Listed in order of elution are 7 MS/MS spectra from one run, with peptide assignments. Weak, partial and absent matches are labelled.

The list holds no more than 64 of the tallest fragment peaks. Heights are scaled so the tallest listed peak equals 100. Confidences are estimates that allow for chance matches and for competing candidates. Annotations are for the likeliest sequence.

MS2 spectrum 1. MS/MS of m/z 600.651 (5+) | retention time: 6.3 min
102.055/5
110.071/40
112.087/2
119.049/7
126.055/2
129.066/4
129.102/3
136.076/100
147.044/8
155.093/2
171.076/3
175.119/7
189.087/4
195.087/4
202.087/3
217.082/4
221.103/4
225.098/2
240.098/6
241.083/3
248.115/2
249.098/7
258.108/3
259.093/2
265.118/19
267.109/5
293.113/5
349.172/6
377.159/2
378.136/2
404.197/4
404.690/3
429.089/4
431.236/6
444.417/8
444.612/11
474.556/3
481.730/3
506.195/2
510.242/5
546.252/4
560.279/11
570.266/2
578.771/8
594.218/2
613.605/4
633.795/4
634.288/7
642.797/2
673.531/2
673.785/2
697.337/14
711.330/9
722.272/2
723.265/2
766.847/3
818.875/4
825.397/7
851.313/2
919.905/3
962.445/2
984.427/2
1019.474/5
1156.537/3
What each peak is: Imm-E at 102.06; Imm-H at 110.07; Imm-R-NH3 at 112.09; Imm-Y at 136.08; y1 at 175.12; internal SE-CO at 189.09; internal HG at 195.09; internal SE at 217.08; internal HS at 225.10; internal EQ-H2O at 240.10; internal EE-H2O at 241.08; internal EH-H2O at 249.10; internal EQ at 258.11; internal EE at 259.09; a2 at 265.12; internal EH at 267.11; b2 at 293.11; y5^2 at 349.17; y6-H2O^2 at 404.20; y6-NH3^2 at 404.69; y3 at 431.24; y11^3 at 474.56; y7^2 at 481.73; y8^2 at 510.24; y13^3 at 546.25; y4 at 560.28; y9^2 at 578.77; y15^3 at 613.61; y10-H2O^2 at 633.80; y10-NH3^2 at 634.29; y10^2 at 642.80; y5 at 697.34; y11^2 at 711.33; y12-NH3^2 at 766.85; y13^2 at 818.88; y6 at 825.40; y15^2 at 919.91; y16^2 at 984.43; y8 at 1019.47; y9 at 1156.54
Hits:
1. YEQEHSEEESDSQHQHGHQHEQQR [high, 99%]
PTMs: none
Calculated mass: 2998.2211 Da
Bond coverage: 14 of 23
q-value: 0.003
Precursor neutral mass: 2998.219 Da
Cleavage: one end was not made by the enzyme

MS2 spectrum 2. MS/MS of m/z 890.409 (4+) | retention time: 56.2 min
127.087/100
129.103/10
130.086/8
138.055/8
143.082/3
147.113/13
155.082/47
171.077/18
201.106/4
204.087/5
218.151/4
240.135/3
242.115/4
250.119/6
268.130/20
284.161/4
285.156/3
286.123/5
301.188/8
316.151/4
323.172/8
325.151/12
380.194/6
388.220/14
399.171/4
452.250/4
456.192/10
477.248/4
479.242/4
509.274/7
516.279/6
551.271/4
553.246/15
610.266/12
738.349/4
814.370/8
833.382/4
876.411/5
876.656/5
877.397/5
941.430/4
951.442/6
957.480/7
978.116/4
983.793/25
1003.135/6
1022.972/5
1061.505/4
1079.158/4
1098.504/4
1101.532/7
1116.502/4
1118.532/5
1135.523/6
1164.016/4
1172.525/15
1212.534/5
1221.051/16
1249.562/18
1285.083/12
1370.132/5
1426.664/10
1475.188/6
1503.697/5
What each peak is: a2 at 127.09; y1-H2O at 129.10; y1-NH3 at 130.09; internal P[+15.9949]G-CO at 143.08; y1 at 147.11; b2 at 155.08; internal P[+15.9949]G at 171.08; y2 at 218.15; a3 at 240.14; internal P[+15.9949]GA at 242.12; b3-H2O at 250.12; b3 at 268.13; internal P[+15.9949]GL at 284.16; internal GPM at 286.12; b4 at 325.15; y4 at 388.22; internal P[+15.9949]GPM at 399.17; internal PP[+15.9949]GLA at 452.25; internal P[+15.9949]GPMG at 456.19; y10^2 at 479.24; internal PP[+15.9949]GLAG at 509.27; y6 at 516.28; y12^2 at 551.27; b6 at 553.25; b7 at 610.27; y26^3 at 814.37; y27^3 at 833.38; b10 at 877.40; y31^3 at 951.44; y10 at 957.48; y32^3 at 983.79; y22^2 at 1022.97; b12 at 1061.51; y12 at 1101.53; b13 at 1118.53; y37^3 at 1135.52; y25-NH3^2 at 1164.02; y25^2 at 1172.53; y26-NH3^2 at 1212.53; y26^2 at 1221.05; y27^2 at 1249.56; y28^2 at 1285.08; y30^2 at 1370.13; y31^2 at 1426.66; y32^2 at 1475.19; y33^2 at 1503.70
Hits:
1. GPP[+15.9949]GPMGPP[+15.9949]GLAGPP[+15.9949]GESGREGSP[+15.9949]GAEGSP[+15.9949]GRDGAP[+15.9949]GAK [medium, 65%]
2. GP[+15.9949]PGPMGPP[+15.9949]GLAGPP[+15.9949]GESGREGSP[+15.9949]GAEGSP[+15.9949]GRDGAP[+15.9949]GAK [very low, 5%]
The fragments leave the site open.
Precursor neutral mass: 3557.607 Da

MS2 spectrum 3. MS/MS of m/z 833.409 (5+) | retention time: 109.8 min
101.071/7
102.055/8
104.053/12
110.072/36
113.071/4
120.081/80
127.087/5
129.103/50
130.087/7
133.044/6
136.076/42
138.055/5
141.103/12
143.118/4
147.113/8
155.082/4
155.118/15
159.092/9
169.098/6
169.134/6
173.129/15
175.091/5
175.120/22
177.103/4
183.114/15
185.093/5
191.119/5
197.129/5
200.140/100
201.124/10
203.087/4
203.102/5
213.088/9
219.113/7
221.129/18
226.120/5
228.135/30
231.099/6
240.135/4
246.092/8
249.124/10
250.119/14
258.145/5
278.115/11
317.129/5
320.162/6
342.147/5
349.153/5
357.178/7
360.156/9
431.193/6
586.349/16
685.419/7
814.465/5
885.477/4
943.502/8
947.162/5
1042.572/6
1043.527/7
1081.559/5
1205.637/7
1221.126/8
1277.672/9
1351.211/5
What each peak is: Imm-E at 102.06; Imm-M at 104.05; Imm-H at 110.07; Imm-F at 120.08; Imm-C(cam) at 133.04; Imm-Y at 136.08; Imm-W at 159.09; internal VP-CO at 169.13; internal LS-CO at 173.13; internal AM-CO at 175.09; y1 at 175.12; internal LS-H2O at 183.11; internal FA-CO at 191.12; internal VP at 197.13; a2 at 200.14; internal LS at 201.12; internal AM at 203.09; internal ET-CO at 203.10; internal ET-H2O at 213.09; internal FA at 219.11; internal TF-CO at 221.13; b2 at 228.14; internal ET at 231.10; internal MN at 246.09; internal TF at 249.12; internal AMN at 317.13; internal TFA at 320.16; internal SFN at 349.15; b3 at 357.18; y4 at 586.35; y5 at 685.42; y6 at 814.47; y14^2 at 885.48; y7 at 943.50; y8 at 1042.57; y9 at 1205.64; y20^2 at 1221.13; y21^2 at 1277.67; y22^2 at 1351.21
Hits:
1. NIETFAMNIC[+57.0215]EHFLSSFNHVTRAHVYVEEVPWKR at M+2 [medium, 70%]
2. NIETFAMN[+0.9840]IC[+57.0215]EHFLSSFNHVTRAHVYVEEVPWKR at M+1 [very low, 15%]
Either deamidation, or the instrument picked a heavier isotope.
Source protein: Uricase (Uox, P25688)
Precursor neutral mass: 4162.009 Da (M+2 peak)

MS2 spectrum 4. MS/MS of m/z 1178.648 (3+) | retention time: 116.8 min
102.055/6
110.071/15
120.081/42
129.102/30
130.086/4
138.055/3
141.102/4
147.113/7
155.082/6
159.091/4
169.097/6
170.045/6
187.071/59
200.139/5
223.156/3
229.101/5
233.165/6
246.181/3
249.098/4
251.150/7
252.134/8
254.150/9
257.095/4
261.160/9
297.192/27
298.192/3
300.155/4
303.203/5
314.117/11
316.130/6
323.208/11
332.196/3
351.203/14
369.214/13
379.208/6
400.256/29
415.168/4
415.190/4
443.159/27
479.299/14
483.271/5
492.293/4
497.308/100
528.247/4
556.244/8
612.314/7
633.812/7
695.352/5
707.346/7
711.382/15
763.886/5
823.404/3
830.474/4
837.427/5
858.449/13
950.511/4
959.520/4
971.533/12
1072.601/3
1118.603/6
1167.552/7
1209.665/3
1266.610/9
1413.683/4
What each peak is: Imm-E at 102.06; Imm-H at 110.07; Imm-F at 120.08; y1-H2O at 129.10; y1-NH3 at 130.09; internal PA-CO at 141.10; y1 at 147.11; internal PG at 155.08; Imm-W at 159.09; internal PA at 169.10; internal GE at 187.07; internal AK at 200.14; internal HL-CO at 223.16; a2 at 229.10; internal FL-CO at 233.17; y2 at 246.18; internal HL at 251.15; internal PPG at 252.13; internal PGV at 254.15; b2 at 257.10; internal FL at 261.16; internal PAK at 297.19; internal IGE at 300.16; y3 at 303.20; b3 at 314.12; internal WE at 316.13; internal FLA at 332.20; internal VPPG at 351.20; internal LQH at 379.21; y4 at 400.26; b4 at 443.16; internal PAKW at 483.27; internal LLQH at 492.29; y5 at 497.31; a5 at 528.25; b5 at 556.24; internal PAKWE at 612.31; b11^2 at 633.81; b12^2 at 707.35; internal PAKWEV at 711.38; b13^2 at 763.89; y8 at 830.47; b14^2 at 837.43; y9 at 959.52; y10 at 1072.60; b10 at 1167.55; y11 at 1209.67; b11 at 1266.61; b12 at 1413.68
Hits:
1. C[+39.9949]IGEIPAKWEVFLFLAILLQHLEFSVPPGVK [medium, 75%]
Precursor neutral mass: 3532.922 Da

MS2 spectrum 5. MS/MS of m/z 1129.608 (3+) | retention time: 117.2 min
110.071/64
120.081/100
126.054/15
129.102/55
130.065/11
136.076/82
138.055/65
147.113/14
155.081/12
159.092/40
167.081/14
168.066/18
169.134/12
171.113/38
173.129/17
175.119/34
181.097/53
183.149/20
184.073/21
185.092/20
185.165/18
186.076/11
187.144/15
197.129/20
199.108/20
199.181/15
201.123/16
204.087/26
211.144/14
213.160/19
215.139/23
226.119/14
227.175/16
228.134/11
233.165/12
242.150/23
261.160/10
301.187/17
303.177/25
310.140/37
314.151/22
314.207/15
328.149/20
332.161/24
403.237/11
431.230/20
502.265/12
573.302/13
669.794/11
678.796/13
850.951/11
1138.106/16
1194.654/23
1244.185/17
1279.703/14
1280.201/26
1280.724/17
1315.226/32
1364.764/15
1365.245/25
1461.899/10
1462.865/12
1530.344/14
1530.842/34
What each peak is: Imm-F at 120.08; Imm-W at 159.09; a2 at 171.11; y1 at 175.12; b2-H2O at 181.10; b2 at 199.11; internal VAA at 242.15; y2 at 303.18; b3-H2O at 310.14; internal PSF-H2O at 314.15; internal VIT at 314.21; b3 at 328.15; internal PSF at 332.16; internal PSFV at 431.23; internal PSFVA at 502.27; internal PSFVAA at 573.30; y13^2 at 850.95; y18^2 at 1138.11; y19^2 at 1194.65; y20^2 at 1244.19; y21^2 at 1279.70; y21^2+i at 1280.20; y22^2 at 1315.23; y23^2 at 1364.76; y26^2 at 1530.34; y26^2+i at 1530.84
Hits:
1. PTEPSFVAAVITIVFNPLFWNVVARWEQR [fairly high, 90%]
PTMs: none
Calculated mass: 3385.7976 Da
Bond coverage: 11 of 28
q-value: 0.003
Source protein: Phosphatidylethanolamine N-methyltransferase (Pemt, Q61907)
Precursor neutral mass: 3385.802 Da
Cleavage: one end was not made by the enzyme

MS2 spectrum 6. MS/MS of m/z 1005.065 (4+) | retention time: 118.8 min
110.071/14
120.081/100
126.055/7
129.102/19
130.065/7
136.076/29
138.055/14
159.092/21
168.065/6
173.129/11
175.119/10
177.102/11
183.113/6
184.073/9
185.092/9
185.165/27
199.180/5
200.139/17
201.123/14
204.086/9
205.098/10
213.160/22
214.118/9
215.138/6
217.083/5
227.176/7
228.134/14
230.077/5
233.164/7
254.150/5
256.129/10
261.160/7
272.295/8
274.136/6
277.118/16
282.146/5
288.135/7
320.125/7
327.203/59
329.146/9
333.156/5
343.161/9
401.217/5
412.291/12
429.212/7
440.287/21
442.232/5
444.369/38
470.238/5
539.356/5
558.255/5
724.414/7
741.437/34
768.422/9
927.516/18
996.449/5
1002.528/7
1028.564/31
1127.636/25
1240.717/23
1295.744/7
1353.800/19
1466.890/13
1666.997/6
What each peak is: Imm-F at 120.08; y1-H2O at 129.10; Imm-W at 159.09; internal TV-CO at 173.13; internal FG-CO at 177.10; internal TV-H2O at 183.11; a2 at 185.17; internal IL-CO at 199.18; internal NI-CO at 200.14; internal TV at 201.12; internal FG at 205.10; b2 at 213.16; internal VN at 214.12; internal IT at 215.14; internal DT at 217.08; internal IL at 227.18; internal NI at 228.13; internal ND at 230.08; internal IF-CO at 233.16; internal IF at 261.16; internal TW at 288.14; internal GFD at 320.13; b3 at 327.20; internal VND at 329.15; internal FGAG at 333.16; internal NDI at 343.16; internal ITW at 401.22; a4 at 412.29; b4 at 440.29; internal IVND at 442.23; b5 at 539.36; y6-NH3 at 724.41; y6 at 741.44; b7 at 768.42; y7 at 927.52; y9 at 1127.64; y10 at 1240.72; y11 at 1353.80; y12 at 1466.89; y14 at 1667.00
Hits:
1. IVNIVNDIFGAGFDTVTTAITWSILLLVTWPNVQRK at M+2 [fairly high, 90%]
PTMs: none
Calculated mass: 4014.1983 Da
Bond coverage: 12 of 35
Source protein: Cytochrome P450 1A2 (Cyp1a2, P00186)
Precursor neutral mass: 4016.231 Da (M+2 peak)

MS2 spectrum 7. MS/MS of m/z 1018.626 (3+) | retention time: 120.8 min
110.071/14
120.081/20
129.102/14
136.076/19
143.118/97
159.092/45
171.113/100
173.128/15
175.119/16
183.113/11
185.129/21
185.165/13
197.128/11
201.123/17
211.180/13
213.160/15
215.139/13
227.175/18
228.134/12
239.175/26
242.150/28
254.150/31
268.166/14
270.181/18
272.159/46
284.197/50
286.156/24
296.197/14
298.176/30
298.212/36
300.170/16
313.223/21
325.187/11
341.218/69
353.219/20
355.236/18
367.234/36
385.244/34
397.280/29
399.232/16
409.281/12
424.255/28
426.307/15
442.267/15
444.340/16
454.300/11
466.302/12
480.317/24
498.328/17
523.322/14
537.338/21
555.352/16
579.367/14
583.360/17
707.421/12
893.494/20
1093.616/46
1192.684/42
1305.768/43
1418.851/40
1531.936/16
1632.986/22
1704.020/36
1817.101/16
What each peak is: Imm-Y at 136.08; a2 at 143.12; Imm-W at 159.09; b2 at 171.11; internal TV-CO at 173.13; y1 at 175.12; internal TV-H2O at 183.11; internal AL at 185.13; internal VL-CO at 185.17; internal IT-H2O at 197.13; internal TV at 201.12; internal VL at 213.16; internal IT at 215.14; internal LL at 227.18; internal QI at 242.15; internal GIT-H2O at 254.15; internal VLG at 270.18; internal GIT at 272.16; b3 at 284.20; internal VW at 286.16; internal ALL at 298.21; internal WI at 300.17; a4 at 313.22; b4 at 341.22; internal LGIT at 385.24; internal VALL at 397.28; a5 at 426.31; b5 at 454.30; b6-H2O at 537.34; b6 at 555.35; y5 at 707.42; y6 at 893.49; y8 at 1093.62; y9 at 1192.68; y10 at 1305.77; y11 at 1418.85; y12 at 1531.94; y13 at 1632.99; y14 at 1704.02; y15 at 1817.10
Hits:
1. AVLGITVALLVWIATLLLVSIWKQIYR at M+1 [high, 99%]
PTMs: none
Calculated mass: 3051.8617 Da
Bond coverage: 16 of 26
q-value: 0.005
Source protein: Cytochrome P450 2E1 (Cyp2e1, Q05421)
Precursor neutral mass: 3052.856 Da (M+1 peak)

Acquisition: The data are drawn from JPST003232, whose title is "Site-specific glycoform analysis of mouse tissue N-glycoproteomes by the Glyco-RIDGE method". The sample was sourced from Mus musculus. Enzymatic digestion was performed using trypsin. Analysis was carried out on LTQ Orbitrap Velos.